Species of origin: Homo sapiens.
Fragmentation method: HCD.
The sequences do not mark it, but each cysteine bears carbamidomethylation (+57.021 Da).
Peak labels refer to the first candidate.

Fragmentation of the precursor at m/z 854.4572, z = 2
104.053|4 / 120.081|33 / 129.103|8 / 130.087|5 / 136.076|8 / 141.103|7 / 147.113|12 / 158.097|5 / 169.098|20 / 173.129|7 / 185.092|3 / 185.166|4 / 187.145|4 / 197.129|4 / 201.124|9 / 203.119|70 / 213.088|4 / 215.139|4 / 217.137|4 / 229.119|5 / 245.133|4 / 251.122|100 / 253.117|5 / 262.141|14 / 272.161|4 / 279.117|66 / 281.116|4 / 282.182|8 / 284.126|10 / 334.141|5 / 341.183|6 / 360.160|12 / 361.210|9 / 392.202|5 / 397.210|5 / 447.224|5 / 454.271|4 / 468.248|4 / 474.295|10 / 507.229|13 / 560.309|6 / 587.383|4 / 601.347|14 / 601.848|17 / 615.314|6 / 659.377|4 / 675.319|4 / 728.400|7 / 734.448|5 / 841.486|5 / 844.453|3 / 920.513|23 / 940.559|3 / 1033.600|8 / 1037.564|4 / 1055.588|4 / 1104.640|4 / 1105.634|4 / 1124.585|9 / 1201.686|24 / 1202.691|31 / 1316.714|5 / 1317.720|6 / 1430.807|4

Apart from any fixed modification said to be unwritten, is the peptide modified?
Negative.

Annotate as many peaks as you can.
Imm-M: 104.053
Imm-F: 120.081
y1-H2O: 129.103
y1-NH3: 130.087
internal-PA-CO: 141.103
y1: 147.113
internal-PA: 169.098
internal-DP-CO: 185.092
internal-LD-CO: 201.124
internal-DP: 213.088
internal-ML-CO: 217.137
internal-LD: 229.119
internal-ML: 245.133
a2: 251.122
y2: 262.141
b2: 279.117
internal-PAI: 282.182
internal-DPA: 284.126
internal-GEF: 334.141
internal-MLD: 360.160
y3: 361.210
b3: 392.202
internal-LDPA: 397.210
internal-IGEF: 447.224
internal-PAIGE: 468.248
y4: 474.295
b4: 507.229
y5: 587.383
y11 2+: 601.347
y11 2+ 13C: 601.848
internal-PAIGEF: 615.314
b6: 675.319
y6: 734.448
y8: 920.513
y9: 1033.600
y10: 1104.640
y10 13C: 1105.634
y11: 1201.686
y11 13C: 1202.691
y12: 1316.714
y12 13C: 1317.720

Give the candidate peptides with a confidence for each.
- FMLDPAIGEFILVDK (confident, 99%)

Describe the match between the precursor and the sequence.
The error is +2.6 ppm, given a calculated m/z of 854.4549.